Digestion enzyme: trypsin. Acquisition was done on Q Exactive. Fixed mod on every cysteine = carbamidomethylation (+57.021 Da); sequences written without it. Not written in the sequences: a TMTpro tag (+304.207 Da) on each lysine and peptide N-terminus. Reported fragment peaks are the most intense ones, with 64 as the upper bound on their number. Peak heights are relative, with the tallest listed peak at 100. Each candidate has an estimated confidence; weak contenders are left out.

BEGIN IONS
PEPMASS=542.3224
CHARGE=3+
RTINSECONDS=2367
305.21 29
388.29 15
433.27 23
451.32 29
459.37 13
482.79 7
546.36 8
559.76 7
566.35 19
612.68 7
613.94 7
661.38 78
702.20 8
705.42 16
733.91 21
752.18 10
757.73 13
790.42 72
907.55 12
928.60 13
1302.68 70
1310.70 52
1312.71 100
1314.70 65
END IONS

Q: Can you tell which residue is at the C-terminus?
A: K, that is, lysine.

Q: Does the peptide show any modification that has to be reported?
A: No modification to report.

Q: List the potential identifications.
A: QIDEIRDK
Confidence: 0.99

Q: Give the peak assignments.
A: 661.38 [b3], 790.42 [b4], 451.32 [y1], 305.21 [whole tag], 433.27 [b1], 566.35 [y2], 705.42 [y3-NH3], 546.36 [b2], 482.79 [y5^2]

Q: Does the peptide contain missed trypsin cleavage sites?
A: Missed cleavage count: 1; located after R6.

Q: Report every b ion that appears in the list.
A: b1, b2, b3 and b4.

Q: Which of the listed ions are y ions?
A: y1, y2 and y5.

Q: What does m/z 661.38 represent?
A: The ion observed at m/z 661.38 is b3. It represents the first 3 residues (QID), charge 1+.